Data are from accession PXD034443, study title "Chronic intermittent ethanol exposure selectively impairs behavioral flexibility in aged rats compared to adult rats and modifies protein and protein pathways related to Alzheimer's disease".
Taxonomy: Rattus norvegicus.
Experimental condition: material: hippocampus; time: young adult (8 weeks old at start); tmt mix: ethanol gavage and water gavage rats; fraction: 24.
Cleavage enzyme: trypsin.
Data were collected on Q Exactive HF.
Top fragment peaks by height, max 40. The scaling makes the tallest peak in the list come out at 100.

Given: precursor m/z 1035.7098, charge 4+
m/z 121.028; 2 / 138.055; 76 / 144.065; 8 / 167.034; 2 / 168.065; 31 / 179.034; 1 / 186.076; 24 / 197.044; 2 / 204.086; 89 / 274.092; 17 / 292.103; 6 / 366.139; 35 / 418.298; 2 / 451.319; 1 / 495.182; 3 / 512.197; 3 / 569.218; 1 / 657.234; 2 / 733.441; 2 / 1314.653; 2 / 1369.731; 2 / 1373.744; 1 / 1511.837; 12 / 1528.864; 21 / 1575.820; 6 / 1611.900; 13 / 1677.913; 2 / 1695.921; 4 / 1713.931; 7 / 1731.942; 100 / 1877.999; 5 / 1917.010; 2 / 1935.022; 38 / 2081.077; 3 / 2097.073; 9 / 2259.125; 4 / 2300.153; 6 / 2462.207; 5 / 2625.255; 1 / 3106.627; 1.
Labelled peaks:
138.055,HexNAc fragment oxonium
144.065,HexNAc fragment oxonium
168.065,HexNAc-2H2O oxonium
186.076,HexNAc-H2O oxonium
204.086,HexNAc oxonium
274.092,NeuAc-H2O oxonium
292.103,NeuAc oxonium
366.139,HexHexNAc oxonium
418.298,b1
451.319,y1
657.234,HexHexNAcNeuAc oxonium
733.441,b4
1528.864,Y0
1731.942,Y1
1935.022,Y2
2097.073,Y3
2259.125,Y4
Plausible peptides: {"[TMTpro]-LSVEC[Carbamidomethyl]ANK[TMTpro], glycosylated (about 2611 Da of glycan, composition uncertain)": 0.90}
Precursor neutral mass: 4138.810 Da